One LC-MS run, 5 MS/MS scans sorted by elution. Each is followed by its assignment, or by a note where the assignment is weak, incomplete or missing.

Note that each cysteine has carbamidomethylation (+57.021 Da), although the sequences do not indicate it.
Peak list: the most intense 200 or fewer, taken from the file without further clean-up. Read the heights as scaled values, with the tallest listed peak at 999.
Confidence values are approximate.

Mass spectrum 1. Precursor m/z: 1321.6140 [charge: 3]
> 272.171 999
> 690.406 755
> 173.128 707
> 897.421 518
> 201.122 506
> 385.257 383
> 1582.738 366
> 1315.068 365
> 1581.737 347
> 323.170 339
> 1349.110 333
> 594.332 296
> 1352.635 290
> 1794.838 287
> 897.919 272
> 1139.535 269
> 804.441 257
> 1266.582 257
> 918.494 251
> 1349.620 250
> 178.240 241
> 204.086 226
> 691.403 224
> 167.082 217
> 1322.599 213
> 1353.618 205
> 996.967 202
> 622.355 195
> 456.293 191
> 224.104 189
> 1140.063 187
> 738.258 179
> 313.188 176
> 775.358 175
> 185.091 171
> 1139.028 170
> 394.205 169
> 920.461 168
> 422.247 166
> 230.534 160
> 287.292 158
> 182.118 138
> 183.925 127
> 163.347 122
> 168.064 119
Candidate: TVVGPSVAPGNTAPS[Phospho]PSSPTSPTPDGTASSEMNNPHAIPR
How sure: 0.40
Close rivals: TVVGPSVAPGNTAPSPSS[Phospho]PTSPTPDGTASSEMNNPHAIPR (prob. 0.25); TVVGPSVAPGNT[Phospho]APSPSSPTSPTPDGTASSEMNNPHAIPR (prob. 0.05); TVVGPSVAPGNTAPSPS[Phospho]SPTSPTPDGTASSEMNNPHAIPR (prob. 0.05); something else (prob. 0.25)
Localization is not certain.
Peak assignments for the leading candidate:
mz,ion
167.082,internal PS-H2O
173.128,a2
185.091,internal PS
201.122,b2
272.171,y2
385.257,y3
456.293,y4
622.355,b7-H2O
690.406,y6
804.441,y7
897.421,y17 2+
897.919,y17 2+ iso1
918.494,y8
1139.028,y22 2+
1139.535,y22 2+ iso1
1352.635,y12
1581.737,y15
1582.738,y15 iso1

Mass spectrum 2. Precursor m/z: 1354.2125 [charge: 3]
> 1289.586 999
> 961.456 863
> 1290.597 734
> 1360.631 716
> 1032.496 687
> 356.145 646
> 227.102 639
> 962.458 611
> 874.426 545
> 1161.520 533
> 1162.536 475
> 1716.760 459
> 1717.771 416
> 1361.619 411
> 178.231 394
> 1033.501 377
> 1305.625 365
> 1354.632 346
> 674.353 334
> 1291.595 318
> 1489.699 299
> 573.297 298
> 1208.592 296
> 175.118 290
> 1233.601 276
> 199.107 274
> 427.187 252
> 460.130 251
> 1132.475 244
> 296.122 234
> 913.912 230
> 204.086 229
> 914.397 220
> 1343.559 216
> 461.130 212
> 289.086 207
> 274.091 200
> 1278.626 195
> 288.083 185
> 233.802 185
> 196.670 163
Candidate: [Acetyl]-MDGDGDPESVSHPEEAS[Phospho]PEEQPEEAGAEASAEEEQLR
How sure: 0.60
Close rivals: [Acetyl]-MDGDGDPESVS[Phospho]HPEEASPEEQPEEAGAEASAEEEQLR (prob. 0.15); [Acetyl]-MDGDGDPES[Phospho]VSHPEEASPEEQPEEAGAEASAEEEQLR (prob. 0.15)
Localization is not certain.
Peak assignments for the leading candidate:
mz,ion
175.118,y1
199.107,internal PE-CO
227.102,internal PE
288.083,internal DGD
289.086,b2
356.145,internal PEE
674.353,y5
874.426,y7
913.912,y17-NH3 2+
961.456,y8
962.458,y8 iso1
1032.496,y9
1033.501,y9 iso1
1161.520,y10
1289.586,y12
1290.597,y12 iso1
1291.595,y12 iso2
1360.631,y13
1489.699,y14

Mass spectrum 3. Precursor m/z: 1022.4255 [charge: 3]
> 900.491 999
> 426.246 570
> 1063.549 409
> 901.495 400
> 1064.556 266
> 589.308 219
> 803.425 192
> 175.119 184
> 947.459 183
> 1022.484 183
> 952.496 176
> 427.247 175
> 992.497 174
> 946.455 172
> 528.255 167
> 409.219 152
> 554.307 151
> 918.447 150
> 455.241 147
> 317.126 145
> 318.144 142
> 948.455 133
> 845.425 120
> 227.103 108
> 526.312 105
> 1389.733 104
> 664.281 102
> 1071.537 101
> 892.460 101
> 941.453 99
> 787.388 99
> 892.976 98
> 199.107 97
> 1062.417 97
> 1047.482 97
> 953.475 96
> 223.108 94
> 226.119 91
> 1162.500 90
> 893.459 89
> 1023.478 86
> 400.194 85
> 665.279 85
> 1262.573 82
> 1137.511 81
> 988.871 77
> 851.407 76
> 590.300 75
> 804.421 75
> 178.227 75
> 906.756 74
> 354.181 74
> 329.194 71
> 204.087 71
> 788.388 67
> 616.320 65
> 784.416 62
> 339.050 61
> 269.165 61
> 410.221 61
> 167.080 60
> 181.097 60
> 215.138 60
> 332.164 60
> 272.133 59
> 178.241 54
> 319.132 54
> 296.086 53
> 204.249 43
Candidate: YSPGYCSSDS[Phospho]PLDS[Phospho]PTKYPTLYPPGR
How sure: 0.35
Close rivals: YS[Phospho]PGYCSSDSPLDS[Phospho]PTKYPTLYPPGR (prob. 0.30); YSPGYCS[Phospho]SDSPLDS[Phospho]PTKYPTLYPPGR (prob. 0.05); YSPGYCSS[Phospho]DSPLDS[Phospho]PTKYPTLYPPGR (prob. 0.05); something else (prob. 0.25)
Localization is not certain.
Peak assignments for the leading candidate:
mz,ion
175.119,y1
223.108,a2
318.144,internal PGY
329.194,y3
409.219,y4-NH3
410.221,y4-NH3 iso1
426.246,y4
427.247,y4 iso1
589.308,y5
787.388,y14-H3PO4 2+
803.425,y7
892.460,y16-H3PO4 2+
900.491,y8
901.495,y8 iso1
941.453,y16 2+
1063.549,y9
1064.556,y9 iso1
1389.733,y12

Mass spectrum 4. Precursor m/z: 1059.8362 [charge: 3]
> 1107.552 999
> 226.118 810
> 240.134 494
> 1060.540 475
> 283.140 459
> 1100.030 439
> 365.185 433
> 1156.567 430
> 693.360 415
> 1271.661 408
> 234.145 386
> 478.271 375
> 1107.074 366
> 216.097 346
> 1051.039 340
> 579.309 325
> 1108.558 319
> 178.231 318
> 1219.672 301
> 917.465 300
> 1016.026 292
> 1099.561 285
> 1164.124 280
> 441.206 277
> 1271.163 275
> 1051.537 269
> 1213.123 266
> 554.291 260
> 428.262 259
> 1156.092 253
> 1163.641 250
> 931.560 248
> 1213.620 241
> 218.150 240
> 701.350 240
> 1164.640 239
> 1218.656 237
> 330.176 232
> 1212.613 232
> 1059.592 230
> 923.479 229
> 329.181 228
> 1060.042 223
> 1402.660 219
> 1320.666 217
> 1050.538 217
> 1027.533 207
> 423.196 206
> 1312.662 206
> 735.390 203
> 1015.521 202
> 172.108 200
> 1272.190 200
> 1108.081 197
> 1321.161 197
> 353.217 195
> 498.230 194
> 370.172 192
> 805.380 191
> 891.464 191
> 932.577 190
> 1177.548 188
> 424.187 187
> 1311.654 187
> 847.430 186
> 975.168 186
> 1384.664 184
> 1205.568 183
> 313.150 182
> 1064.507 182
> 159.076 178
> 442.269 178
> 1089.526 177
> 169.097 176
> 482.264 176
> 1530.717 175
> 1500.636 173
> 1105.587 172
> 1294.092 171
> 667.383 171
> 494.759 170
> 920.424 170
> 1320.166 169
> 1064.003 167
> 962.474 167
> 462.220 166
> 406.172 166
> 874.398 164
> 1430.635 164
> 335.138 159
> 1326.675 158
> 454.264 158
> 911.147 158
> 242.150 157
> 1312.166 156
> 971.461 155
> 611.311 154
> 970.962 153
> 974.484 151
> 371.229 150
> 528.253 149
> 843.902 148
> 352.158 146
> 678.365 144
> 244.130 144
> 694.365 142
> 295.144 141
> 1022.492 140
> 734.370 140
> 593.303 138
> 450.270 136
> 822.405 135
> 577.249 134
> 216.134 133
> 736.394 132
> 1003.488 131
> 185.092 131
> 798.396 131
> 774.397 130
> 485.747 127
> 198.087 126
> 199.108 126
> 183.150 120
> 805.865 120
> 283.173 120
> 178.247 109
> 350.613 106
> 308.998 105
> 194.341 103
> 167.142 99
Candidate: SAGPQSQLLASVIAEKS[Phospho]RS[Phospho]PSTESQLMSK
How sure: 0.50
Close rivals: SAGPQSQLLASVIAEKSRS[Phospho]PS[Phospho]TESQLMSK (prob. 0.25); SAGPQSQLLASVIAEKS[Phospho]RSPS[Phospho]TESQLMSK (prob. 0.10); SAGPQSQLLASVIAEKSRS[Phospho]PST[Phospho]ESQLMSK (prob. 0.10)
Localization is not certain.
Peak assignments for the leading candidate:
mz,ion
159.076,b2
198.087,b3-H2O
216.097,b3
216.134,y2-H2O
226.118,internal AGP
234.145,y2
283.140,internal GPQ
295.144,b4-H2O
313.150,b4
329.181,internal SQL
365.185,y3
370.172,internal GPQS
371.229,internal LASV
423.196,b5-H2O
424.187,b5-NH3
441.206,b5
442.269,internal SQLL
462.220,y8 2+
478.271,y4
554.291,internal PQSQL
693.360,y6
694.365,y6 iso1
805.380,y7-NH3
822.405,y7
970.962,y17-H3PO4 2+
971.461,y17-H3PO4 2+ iso1
1064.003,y19-H3PO4 2+
1064.507,y19-H3PO4 2+ iso1
1089.526,y10-H2O
1107.552,y10
1108.558,y10 iso1
1156.092,y21-H3PO4 2+
1212.613,y22-H3PO4 2+
1213.123,y22-H3PO4 2+ iso1
1213.620,y22-H3PO4 2+ iso2
1320.166,y24-H3PO4 2+
1320.666,y24-H3PO4 2+ iso1
1321.161,y24-H3PO4 2+ iso2
1430.635,y12

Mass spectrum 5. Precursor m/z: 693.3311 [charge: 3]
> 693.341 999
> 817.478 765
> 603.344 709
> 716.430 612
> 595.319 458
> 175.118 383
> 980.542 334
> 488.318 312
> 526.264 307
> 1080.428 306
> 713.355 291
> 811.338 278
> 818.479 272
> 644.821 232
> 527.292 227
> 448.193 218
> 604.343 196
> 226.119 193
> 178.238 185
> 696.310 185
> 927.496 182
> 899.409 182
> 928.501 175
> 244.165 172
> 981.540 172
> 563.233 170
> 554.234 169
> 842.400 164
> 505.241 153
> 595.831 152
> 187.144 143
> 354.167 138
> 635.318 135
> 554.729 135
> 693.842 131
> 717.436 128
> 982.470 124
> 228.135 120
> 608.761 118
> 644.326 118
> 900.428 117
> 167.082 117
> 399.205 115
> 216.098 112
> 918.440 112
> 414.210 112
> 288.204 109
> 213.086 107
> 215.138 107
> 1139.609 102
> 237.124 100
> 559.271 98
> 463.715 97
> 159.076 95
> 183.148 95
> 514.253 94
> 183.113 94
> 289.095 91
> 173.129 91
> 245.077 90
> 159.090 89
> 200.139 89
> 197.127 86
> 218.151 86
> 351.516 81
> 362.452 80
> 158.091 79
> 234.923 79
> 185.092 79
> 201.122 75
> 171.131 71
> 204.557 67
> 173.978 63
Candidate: RTSS[Phospho]IADEGTYTLDSILR
How sure: 0.45
Close rivals: RTS[Phospho]SIADEGTYTLDSILR (prob. 0.35); RT[Phospho]SSIADEGTYTLDSILR (prob. 0.20)
Localization is not certain.
Peak assignments for the leading candidate:
mz,ion
158.091,y1-NH3
159.076,internal GT
173.129,internal SI-CO
175.118,y1
183.113,internal SI-H2O
187.144,internal TL-CO
197.127,internal TL-H2O
201.122,internal SI
215.138,internal TL
245.077,internal DE
288.204,y2
414.210,b4-H3PO4
488.318,y4
527.292,b5-H3PO4
603.344,y5
604.343,y5 iso1
696.310,b6
713.355,b7-H3PO4
716.430,y6
717.436,y6 iso1
811.338,b7
817.478,y7
818.479,y7 iso1
842.400,b8-H3PO4
899.409,b9-H3PO4
980.542,y8
981.540,y8 iso1
1080.428,b10-H2O

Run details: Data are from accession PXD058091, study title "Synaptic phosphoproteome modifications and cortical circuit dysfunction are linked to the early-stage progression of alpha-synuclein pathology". The sample derives from Mus musculus. Protein cleavage by trypsin. Fragmentation: HCD; instrument: Orbitrap Fusion Lumos.